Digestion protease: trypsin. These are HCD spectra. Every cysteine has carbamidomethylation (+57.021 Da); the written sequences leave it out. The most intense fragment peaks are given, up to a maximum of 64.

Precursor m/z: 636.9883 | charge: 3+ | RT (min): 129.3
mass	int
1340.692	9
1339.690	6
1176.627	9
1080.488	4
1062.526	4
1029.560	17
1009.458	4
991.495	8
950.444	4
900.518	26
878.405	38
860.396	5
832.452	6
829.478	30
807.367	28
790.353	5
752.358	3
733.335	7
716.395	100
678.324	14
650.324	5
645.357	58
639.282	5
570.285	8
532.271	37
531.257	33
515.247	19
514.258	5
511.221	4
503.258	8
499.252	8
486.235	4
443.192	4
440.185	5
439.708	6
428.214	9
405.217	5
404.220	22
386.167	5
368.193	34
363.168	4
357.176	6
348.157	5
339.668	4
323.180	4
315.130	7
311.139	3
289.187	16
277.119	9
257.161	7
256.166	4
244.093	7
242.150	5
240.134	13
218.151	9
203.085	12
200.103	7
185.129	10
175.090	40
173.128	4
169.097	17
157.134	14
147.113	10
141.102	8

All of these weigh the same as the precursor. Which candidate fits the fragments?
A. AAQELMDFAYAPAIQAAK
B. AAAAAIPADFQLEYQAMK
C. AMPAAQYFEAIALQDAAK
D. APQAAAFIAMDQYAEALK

Candidate C, AMPAAQYFEAIALQDAAK. b and y ions that find a matching peak: 3 for A, 1 for B, 15 for C and 3 for D.

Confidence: 99%
Ions assigned:
| m/z | ion |
|---|---|
| 147.113 | y1 |
| 218.151 | y2 |
| 289.187 | y3 |
| 532.271 | y5 |
| 645.357 | y6 |
| 323.180 | y6++ |
| 716.395 | y7 |
| 829.478 | y8 |
| 900.518 | y9 |
| 1029.560 | y10 |
| 1176.627 | y11 |
| 1339.690 | y12 |
| 203.085 | b2 |
| 733.335 | b7 |
| 1080.488 | b10 |
| 514.258 | y5-H2O |
| 515.247 | y5-NH3 |
| 175.090 | a2 |
| 141.102 | PA-CO internal |
| 157.134 | AI-CO internal |
| 169.097 | PA internal |
| 185.129 | AI internal |
| 200.103 | AQ internal |
| 240.134 | PAA internal |
| 242.150 | LQ internal |
| 244.093 | QD internal |
| 256.166 | AIA internal |
| 277.119 | FE internal |
| 311.139 | YF internal |
| 315.130 | QDA internal |
| 348.157 | FEA internal |
| 357.176 | LQD internal |
| 363.168 | AQY internal |
| 368.193 | PAAQ internal |
| 386.167 | QDAA internal |
| 428.214 | ALQD internal |
| 440.185 | YFE internal |
| 511.221 | YFEA internal |
| 531.257 | PAAQY internal |
| 678.324 | PAAQYF internal |
| 1340.692 | y12 M+1 |